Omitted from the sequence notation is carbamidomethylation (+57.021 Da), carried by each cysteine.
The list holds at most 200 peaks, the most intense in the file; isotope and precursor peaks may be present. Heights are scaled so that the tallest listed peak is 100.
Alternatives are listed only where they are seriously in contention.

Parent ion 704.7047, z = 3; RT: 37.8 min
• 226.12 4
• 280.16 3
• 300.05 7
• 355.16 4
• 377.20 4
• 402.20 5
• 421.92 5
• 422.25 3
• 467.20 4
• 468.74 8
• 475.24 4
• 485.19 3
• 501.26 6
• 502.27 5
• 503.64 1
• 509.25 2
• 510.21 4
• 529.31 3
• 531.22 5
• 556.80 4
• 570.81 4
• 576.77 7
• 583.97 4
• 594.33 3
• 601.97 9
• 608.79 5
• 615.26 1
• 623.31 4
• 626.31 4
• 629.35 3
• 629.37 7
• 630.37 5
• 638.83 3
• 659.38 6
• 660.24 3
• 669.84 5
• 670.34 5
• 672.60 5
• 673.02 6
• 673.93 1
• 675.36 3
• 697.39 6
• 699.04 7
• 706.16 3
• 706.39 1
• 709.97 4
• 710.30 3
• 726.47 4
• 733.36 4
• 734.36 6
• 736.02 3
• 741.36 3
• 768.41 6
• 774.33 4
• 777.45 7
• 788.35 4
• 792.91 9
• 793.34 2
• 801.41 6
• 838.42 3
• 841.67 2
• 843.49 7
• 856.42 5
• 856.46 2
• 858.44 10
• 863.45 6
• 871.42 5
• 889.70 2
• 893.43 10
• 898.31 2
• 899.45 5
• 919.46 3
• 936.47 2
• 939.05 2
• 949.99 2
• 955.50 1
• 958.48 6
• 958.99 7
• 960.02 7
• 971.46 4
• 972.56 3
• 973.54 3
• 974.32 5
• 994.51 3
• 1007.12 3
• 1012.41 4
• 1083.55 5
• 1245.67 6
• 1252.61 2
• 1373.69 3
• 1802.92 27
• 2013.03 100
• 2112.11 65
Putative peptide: VPLSNDIQSWETLKPQEK, 99%
Mods: none | Theoretical neutral mass: 2111.0899 Da | Error: +1.1 ppm | Share of listed intensity explained: 39% | Cleavages seen: 10 of 17 | Source protein: Ribonucleoside-diphosphate reductase subunit beta (nrdF, Q577C9) | Protein positions: 46-63 | Observed mass: 2111.092 Da
Explained peaks:
ion	m/z
y4	501.26
y5	629.37
y7	843.49
y11	1373.69
y13^2	801.41
y14^2	858.44
y15	1802.92
y16^2	958.48
y17	2013.03
b6	626.31
y8-NH3	955.50
y9-H2O^2	570.81
y13-NH3^2	792.91
y15-NH3^2	893.43
y16-NH3^2	949.99
b9-H2O	936.47
precursor-NH3^3	699.04
int PQE	355.16
int QSWE	531.22
y16^2+i	958.99

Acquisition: Taxon: Brucella abortus. For digestion, trypsin was used. Run on timsTOF Pro.